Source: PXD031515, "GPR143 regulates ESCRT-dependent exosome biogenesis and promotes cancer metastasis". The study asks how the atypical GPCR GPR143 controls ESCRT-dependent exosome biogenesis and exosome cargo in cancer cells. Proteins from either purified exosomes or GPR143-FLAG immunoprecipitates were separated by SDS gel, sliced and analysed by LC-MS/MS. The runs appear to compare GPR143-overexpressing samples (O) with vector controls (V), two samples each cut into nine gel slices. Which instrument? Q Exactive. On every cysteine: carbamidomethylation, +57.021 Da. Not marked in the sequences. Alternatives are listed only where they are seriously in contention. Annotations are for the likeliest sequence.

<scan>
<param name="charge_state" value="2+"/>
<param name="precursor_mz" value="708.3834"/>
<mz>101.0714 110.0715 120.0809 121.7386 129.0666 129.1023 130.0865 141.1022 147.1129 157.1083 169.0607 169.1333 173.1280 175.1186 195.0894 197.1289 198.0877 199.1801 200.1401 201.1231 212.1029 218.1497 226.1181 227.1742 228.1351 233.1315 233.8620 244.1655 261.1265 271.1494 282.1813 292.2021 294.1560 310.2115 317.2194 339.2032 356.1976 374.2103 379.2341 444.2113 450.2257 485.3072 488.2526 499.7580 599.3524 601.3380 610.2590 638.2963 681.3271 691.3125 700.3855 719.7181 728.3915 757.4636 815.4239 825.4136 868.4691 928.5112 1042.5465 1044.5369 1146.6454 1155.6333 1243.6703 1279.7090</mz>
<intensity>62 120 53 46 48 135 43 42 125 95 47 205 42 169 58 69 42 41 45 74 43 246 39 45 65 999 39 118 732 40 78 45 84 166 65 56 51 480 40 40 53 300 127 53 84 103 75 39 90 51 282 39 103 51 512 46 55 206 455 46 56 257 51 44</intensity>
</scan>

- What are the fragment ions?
  147.11: y1 | 218.15: y2 | 317.22: y3 | 485.31: y5 | 599.35: y6 | 728.39: y7 | 815.42: y8 | 928.51: y9 | 1042.55: y10 | 1155.63: y11 | 261.13: b2 | 374.21: b3 | 488.25: b4 | 601.34: b5 | 129.10: y1-H2O | 130.09: y1-NH3 | 200.14: y2-H2O | 201.12: y2-NH3 | 197.13: b2-CH4SO | 310.21: b3-CH4SO | 356.20: b3-H2O | 233.13: a2 | 199.18: int(LL-CO) | 212.10: int(NP) | 227.17: int(LL) | 228.14: int(LN) | 339.20: int(PAVA) | 444.21: int(NLSE)

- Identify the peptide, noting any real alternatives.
  M[Oxidation]LLNLSENPAVAK
Confidence in the match: 99%

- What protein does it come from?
  G-protein coupled receptor-associated sorting protein 2 (GPRASP2, Q96D09), residues 741 to 753.

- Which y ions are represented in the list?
  y1, y2, y3, y5, y6, y7, y8, y9, y10 and y11.

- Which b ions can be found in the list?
  b2, b3, b4 and b5.

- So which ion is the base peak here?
  The ion a2 accounts for m/z 233.1315: the first 2 residues (ML), charge 1+, minus CO.